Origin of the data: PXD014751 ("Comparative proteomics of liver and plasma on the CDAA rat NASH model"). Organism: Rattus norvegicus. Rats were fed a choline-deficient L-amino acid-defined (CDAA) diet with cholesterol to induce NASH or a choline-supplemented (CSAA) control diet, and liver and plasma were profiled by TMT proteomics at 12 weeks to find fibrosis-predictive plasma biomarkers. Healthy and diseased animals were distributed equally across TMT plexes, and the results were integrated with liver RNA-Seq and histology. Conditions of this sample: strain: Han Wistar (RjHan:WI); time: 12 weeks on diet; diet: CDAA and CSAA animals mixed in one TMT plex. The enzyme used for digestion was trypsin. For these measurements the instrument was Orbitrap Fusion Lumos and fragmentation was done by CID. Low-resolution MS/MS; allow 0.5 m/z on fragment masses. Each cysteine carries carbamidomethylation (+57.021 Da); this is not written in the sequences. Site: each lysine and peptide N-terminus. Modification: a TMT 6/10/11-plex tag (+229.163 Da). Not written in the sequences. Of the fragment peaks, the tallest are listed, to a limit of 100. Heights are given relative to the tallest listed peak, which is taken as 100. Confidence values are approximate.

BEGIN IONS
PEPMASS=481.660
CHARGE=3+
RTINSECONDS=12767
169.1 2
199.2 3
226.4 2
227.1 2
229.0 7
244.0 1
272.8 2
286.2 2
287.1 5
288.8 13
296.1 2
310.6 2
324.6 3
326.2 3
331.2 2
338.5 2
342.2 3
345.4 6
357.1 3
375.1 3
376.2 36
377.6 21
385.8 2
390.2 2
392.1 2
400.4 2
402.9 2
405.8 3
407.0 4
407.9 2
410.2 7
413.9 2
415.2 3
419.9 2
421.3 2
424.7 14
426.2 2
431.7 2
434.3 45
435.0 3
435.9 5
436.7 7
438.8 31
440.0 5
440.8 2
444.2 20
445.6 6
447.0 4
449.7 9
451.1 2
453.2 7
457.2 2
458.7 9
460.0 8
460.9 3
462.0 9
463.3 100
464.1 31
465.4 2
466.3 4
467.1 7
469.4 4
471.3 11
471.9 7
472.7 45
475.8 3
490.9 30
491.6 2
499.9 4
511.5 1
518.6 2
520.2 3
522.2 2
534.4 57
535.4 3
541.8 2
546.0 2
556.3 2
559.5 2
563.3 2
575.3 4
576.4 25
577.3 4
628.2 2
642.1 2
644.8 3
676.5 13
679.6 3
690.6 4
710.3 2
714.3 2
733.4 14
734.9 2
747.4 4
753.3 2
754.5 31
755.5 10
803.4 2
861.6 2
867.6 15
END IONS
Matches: {"LLNLAIISK": "95%"}
Modified residues: only the fixed ones
Molecular formula: C62[13C]8H125N13[15N]2O16
Calculated mass: 1441.9638 Da
Share of listed intensity explained: 51%
Cleavages seen: 4 of 8
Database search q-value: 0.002
Termini: one end was not made by the enzyme
Residues the ladder does not order: L1-A5
Annotation:
y3^2+ 288.8
y1 376.2
b5^2+ 377.6
b6^2+ 434.3
y2 463.3
y2 13C 464.1
b7^2+ 490.9
b8^2+ 534.4
y3 576.4
y3 13C 577.3
b5 754.5
b5 13C 755.5
b6 867.6